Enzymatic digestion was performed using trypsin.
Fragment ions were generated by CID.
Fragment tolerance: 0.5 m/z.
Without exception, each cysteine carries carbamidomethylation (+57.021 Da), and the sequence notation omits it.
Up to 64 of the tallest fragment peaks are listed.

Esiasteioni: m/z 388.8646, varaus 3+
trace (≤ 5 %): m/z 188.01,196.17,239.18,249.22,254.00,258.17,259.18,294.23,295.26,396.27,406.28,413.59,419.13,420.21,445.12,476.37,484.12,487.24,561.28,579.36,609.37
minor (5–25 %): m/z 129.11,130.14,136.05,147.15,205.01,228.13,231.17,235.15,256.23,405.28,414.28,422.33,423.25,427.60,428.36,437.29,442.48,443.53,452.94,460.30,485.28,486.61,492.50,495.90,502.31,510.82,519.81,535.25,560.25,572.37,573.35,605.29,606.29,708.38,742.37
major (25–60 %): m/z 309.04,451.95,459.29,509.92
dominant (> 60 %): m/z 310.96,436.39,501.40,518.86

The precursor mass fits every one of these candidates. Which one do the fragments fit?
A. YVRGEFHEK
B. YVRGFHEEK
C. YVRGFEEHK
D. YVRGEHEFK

Option D. Counting the matched b and y ions gives 10 for A, 8 for B, 7 for C and 12 for D.

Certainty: secure
Identified fragments:
- b7++, 436.39
- y8++, 501.40
- y7++, 451.95
- b8++, 509.92
- y3-H2O, 405.28
- y8-H2O++, 492.50
- b5, 605.29
- a2, 235.15
- imm Y, 136.05
- y1-H2O, 129.11
- b6, 742.37
- y1, 147.15
- y4, 560.25
- b5 M+1, 606.29
- b4, 476.37
- y2, 294.23
- b3, 419.13
- y4 M+1, 561.28